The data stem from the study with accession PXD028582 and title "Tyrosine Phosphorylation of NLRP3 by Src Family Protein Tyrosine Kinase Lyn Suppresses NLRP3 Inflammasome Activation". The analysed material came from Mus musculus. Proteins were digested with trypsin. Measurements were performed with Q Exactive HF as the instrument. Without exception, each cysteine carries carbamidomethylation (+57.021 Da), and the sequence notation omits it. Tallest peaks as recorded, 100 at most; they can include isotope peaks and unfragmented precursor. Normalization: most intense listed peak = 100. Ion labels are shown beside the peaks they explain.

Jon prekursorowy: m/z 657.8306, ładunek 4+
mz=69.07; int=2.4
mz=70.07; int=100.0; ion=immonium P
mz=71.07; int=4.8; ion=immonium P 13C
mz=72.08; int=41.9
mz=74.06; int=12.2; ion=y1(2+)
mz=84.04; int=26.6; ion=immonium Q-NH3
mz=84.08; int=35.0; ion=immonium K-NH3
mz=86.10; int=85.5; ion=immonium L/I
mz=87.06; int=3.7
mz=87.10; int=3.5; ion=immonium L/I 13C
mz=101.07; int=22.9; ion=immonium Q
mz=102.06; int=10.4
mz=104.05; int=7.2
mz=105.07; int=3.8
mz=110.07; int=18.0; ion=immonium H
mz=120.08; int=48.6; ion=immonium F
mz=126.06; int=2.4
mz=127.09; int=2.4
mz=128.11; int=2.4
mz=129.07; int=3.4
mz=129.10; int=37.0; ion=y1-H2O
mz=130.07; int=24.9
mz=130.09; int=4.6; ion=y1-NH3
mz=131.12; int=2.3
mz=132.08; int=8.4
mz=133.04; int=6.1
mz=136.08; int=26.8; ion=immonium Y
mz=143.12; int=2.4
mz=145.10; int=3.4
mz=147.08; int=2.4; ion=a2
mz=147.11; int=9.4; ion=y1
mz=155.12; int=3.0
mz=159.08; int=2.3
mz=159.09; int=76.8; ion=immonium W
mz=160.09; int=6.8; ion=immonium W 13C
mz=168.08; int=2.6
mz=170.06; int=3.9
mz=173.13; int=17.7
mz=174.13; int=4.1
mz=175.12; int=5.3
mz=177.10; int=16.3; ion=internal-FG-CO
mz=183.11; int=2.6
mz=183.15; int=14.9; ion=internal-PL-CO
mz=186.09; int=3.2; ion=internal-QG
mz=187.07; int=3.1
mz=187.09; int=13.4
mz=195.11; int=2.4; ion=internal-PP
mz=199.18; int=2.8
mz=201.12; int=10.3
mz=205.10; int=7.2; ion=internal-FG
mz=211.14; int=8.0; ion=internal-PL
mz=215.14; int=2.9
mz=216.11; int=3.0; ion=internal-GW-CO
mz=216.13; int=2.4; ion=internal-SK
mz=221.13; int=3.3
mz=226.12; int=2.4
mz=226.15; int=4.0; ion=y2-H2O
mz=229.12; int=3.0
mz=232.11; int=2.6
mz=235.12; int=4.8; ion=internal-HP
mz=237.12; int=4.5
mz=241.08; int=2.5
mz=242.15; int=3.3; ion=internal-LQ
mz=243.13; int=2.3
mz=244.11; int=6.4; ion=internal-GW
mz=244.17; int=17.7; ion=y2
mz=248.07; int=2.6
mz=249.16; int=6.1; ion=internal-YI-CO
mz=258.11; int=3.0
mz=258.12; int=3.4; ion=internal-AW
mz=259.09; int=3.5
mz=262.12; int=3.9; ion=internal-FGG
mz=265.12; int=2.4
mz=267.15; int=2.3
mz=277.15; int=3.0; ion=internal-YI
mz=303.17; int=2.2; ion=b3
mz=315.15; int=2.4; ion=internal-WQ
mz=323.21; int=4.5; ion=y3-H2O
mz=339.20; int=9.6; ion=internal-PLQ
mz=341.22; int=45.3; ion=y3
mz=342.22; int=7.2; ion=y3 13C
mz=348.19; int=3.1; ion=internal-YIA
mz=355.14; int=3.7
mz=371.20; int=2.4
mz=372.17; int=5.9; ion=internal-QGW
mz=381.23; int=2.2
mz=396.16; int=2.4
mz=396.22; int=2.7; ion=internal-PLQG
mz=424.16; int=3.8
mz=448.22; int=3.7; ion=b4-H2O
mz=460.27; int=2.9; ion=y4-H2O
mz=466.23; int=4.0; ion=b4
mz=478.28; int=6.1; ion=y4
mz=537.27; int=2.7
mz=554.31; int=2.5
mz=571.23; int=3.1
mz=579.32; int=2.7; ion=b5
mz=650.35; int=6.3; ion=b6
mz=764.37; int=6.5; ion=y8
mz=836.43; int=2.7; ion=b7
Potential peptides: {"SSKYIAWPLQGWQATFGGGDHPPK": "90%"}
Modifications: none | Molecular formula: C123H174N32O33 | Precursor mass error: +0.5 ppm | Protein match: Glutathione S-transferase class-mu 26 kDa isozyme (P08515) | Protein positions: 195-218 | Species: Schistosoma japonicum | Measured neutral mass: 2627.293 Da